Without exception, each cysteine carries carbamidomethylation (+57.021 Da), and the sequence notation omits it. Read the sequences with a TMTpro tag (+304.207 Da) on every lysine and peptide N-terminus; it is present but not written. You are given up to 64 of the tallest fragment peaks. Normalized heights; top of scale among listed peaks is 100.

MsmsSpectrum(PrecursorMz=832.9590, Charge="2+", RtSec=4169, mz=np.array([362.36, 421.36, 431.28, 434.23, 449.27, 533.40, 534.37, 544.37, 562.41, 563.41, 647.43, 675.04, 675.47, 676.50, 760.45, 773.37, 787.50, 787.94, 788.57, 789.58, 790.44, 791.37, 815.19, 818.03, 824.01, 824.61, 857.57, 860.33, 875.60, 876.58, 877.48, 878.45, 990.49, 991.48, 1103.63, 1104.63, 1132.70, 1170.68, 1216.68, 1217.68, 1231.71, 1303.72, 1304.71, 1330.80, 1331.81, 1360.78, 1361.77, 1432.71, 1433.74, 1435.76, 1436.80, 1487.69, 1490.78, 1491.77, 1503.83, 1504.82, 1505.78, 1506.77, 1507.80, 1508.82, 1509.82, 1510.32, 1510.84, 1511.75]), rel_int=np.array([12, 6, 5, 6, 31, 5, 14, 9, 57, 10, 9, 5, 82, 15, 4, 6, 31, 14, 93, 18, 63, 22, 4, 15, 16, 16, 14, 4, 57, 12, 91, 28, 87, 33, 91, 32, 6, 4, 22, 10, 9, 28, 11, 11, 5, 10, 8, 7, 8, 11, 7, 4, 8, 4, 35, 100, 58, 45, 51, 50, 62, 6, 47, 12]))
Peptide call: GSIIISPCVVCR (99%)
Modifications: only the fixed ones
Theoretical neutral mass: 1663.9074 Da
Precursor neutral mass: 1663.903 Da
Peak annotations: 788.57 is b5 | 877.48 is y7 | 1103.63 is y9 | 990.49 is y8 | 675.47 is b4 | 790.44 is y6 | 562.41 is b3 | 875.60 is b6 | 991.48 is y8 M+1 | 1104.63 is y9 M+1 | 449.27 is b2 | 1303.72 is y11 | 878.45 is y7 M+1 | 1216.68 is y10 | 791.37 is y6 M+1 | 789.58 is b5 M+1 | 824.01 is parent-H2O^2 | 676.50 is b4 M+1 | 534.37 is a3 | 857.57 is b6-H2O | 876.58 is b6 M+1 | 362.36 is b1 | 1304.71 is y11 M+1 | 1330.80 is b10 | 1217.68 is y10 M+1 | 563.41 is b3 M+1 | 544.37 is b3-H2O | 647.43 is a4 | 1231.71 is b9 | 1490.78 is b11 | 1132.70 is b8 | 421.36 is a2 | 773.37 is y6-NH3 | 434.23 is y3 | 1331.81 is b10 M+1 | 533.40 is y4 | 431.28 is b2-H2O | 860.33 is y7-NH3 | 760.45 is a5 | 1491.77 is b11 M+1

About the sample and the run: Origin (species): Homo sapiens. Recorded for this sample: material: cultured cells; mixed conditions: mesothelioma patient-derived cell lines 7T, 8T, 13T and healthy primary control cells. Peptides were generated by digestion with trypsin. Mass spectrometer Orbitrap Fusion Lumos, fragmentation CID. Fragments were measured at unit resolution, so match them within 0.5 m/z.